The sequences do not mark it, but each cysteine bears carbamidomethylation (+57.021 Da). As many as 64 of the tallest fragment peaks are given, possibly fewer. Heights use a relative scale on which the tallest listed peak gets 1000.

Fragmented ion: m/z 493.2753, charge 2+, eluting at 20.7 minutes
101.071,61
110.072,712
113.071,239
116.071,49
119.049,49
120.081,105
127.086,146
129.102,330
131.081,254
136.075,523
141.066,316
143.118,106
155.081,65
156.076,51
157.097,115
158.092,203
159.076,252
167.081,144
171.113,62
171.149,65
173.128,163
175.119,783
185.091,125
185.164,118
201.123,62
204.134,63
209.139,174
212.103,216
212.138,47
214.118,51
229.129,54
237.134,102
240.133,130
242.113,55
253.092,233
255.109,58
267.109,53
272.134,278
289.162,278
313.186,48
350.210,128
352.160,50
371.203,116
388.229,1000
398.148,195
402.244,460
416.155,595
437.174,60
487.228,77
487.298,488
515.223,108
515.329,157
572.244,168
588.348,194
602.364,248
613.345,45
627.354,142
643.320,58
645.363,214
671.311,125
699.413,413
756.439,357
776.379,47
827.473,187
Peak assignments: y1 +R at 175.119, y4 +GVA at 402.244, y5 +L at 515.329, y6 +S at 602.364, y7 +P at 699.413, y7²⁺ at 350.210, y8 +G at 756.439, y9 +A at 827.473, b2 +GT at 159.076, y1-NH3 at 158.092, y2-NH3 at 229.129, b2-H2O at 141.066, b3-H2O at 212.103, a2 at 131.081, int GPS at 242.113
Top hit: GTAGPSLGVAR
Certainty: confident, 99%
Competing matches: none
Elemental formula: C41H72N14O14; Monoisotopic mass: 984.5352 Da; Matched intensity: 32%; Bonds covered: 7 of 10; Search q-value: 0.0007; From protein: DWNN domain-containing protein (PHATRDRAFT_46285, B7G0Q1); Protein positions: 168-178; Protein's organism: Phaeodactylum tricornutum

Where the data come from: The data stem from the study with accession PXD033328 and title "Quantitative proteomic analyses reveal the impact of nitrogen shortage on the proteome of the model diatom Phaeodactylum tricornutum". Species sampled: Phaeodactylum tricornutum. The sample: strain: Pt1 CCMP2561; material: cells; time: 7 days. The digesting enzyme was trypsin. Fragmentation by HCD; spectra measured on Q Exactive HF.